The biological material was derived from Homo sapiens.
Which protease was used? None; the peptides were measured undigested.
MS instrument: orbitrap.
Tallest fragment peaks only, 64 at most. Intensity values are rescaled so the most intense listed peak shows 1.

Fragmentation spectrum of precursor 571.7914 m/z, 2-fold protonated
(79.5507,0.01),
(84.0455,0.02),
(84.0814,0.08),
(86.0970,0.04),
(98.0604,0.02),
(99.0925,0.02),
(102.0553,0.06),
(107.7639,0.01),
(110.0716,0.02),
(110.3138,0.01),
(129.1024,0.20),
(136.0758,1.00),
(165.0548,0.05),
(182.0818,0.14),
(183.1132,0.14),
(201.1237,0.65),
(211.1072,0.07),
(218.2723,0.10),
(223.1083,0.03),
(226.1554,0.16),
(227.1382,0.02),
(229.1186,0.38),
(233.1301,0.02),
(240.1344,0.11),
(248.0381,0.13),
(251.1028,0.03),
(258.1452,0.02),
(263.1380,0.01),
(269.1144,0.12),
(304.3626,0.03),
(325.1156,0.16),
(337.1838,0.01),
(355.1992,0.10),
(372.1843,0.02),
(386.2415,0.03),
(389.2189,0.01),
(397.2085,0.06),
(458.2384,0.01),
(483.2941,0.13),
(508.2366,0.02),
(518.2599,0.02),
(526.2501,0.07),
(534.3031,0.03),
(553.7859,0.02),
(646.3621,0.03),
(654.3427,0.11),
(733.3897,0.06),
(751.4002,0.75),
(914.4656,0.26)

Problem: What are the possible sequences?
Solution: EVYPKEKSY (99%)

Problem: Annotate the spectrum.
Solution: 136.0758 is imm Y, 751.4002 is y6, 201.1237 is a2, 229.1186 is b2, 914.4656 is y7, 226.1554 is int PK, 182.0818 is y1, 483.2941 is int PKEK, 269.1144 is y2, 654.3427 is y5, 240.1344 is int KE-H2O, 355.1992 is int PKE, 84.0814 is imm K-NH3, 526.2501 is y4, 211.1072 is b2-H2O, 733.3897 is y6-H2O, 397.2085 is y3, 102.0553 is a1, 251.1028 is y2-H2O, 386.2415 is int KEK, 518.2599 is int YPKE, 84.0455 is imm E-H2O, 508.2366 is y4-H2O, 258.1452 is int KE, 389.2189 is int YPK, 263.1380 is int VY

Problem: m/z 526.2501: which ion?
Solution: The identity of the m/z 526.2501 peak is y4: the last 4 residues (EKSY), charge 1+.

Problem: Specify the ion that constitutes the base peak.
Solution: The ion observed at m/z 136.0758 is imm Y. It represents the immonium ion of tyrosine.